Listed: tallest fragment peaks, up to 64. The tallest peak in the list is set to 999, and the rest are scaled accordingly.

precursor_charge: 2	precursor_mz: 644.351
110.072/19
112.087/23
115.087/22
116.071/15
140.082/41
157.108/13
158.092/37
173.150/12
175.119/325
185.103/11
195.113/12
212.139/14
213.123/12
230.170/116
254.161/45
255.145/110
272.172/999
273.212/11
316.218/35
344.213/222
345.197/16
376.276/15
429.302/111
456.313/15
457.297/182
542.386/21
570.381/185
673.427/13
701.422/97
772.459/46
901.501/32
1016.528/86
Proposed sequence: (tmt)-NILMAEDPR [0.99]
Chemical formula: C52[13C]4H95N14[15N]O17S
Calculated mass: 1286.6856 Da
Explained intensity: 93%
Cleavages seen: 8 of 8
From protein: Titin (Ttn, A2ASS6)
Neutral mass: 1286.687 Da
Peak assignments: imm R-NH3 = 112.087 | y1-H2O = 157.108 | y1-NH3 = 158.092 | y1 = 175.119 | cleaved tag = 230.170 | y2-H2O = 254.161 | y2-NH3 = 255.145 | y2 = 272.172 | a1 = 316.218 | b1 = 344.213 | a2 = 429.302 | b2 = 457.297 | a3 = 542.386 | b3 = 570.381 | a4 = 673.427 | b4 = 701.422 | b5 = 772.459 | b6 = 901.501 | b7 = 1016.528

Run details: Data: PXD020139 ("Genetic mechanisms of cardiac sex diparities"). Sample source (organism): Mus musculus. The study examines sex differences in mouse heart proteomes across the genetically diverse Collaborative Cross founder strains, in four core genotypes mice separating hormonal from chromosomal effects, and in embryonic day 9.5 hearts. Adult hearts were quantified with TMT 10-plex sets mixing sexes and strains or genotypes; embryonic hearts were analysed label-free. Sample details: material: heart; mixed conditions: sexes and strains or genotypes in one TMT set; fraction: 3. Digestion enzyme: trypsin. Acquisition: HCD on Q Exactive HF.